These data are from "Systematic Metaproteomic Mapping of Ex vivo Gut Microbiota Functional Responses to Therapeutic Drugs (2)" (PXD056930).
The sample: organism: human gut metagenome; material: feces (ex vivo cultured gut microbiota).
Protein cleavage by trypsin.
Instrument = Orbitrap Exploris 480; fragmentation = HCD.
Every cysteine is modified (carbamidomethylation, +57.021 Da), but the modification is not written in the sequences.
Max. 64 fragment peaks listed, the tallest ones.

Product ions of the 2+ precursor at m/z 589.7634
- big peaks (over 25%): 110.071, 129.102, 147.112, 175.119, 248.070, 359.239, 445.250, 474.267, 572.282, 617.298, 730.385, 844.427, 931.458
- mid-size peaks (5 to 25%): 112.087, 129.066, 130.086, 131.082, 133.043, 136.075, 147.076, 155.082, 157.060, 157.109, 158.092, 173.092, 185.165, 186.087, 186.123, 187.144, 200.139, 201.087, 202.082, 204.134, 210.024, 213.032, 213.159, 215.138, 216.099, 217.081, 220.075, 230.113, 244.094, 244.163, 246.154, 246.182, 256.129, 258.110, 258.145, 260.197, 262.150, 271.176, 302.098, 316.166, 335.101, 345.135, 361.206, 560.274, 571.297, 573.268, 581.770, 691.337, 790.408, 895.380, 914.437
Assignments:
- 175.119: y1
- 246.154: y2
- 445.250: y4
- 560.274: y5
- 617.298: y6
- 730.385: y7
- 844.427: y8
- 931.458: y9
- 248.070: b2
- 335.101: b3
- 157.109: y1-H2O
- 158.092: y1-NH3
- 914.437: y9-NH3
- 220.075: a2
- 244.094: int(GDA)
- 112.087: Imm-R-NH3
- 133.043: Imm-C(cam)
Match: SCSNLGDAQAR (confidence 99%)
Formula: C44H75N17O19S
Error: -2.0 ppm
Measured neutral mass: 1177.512 Da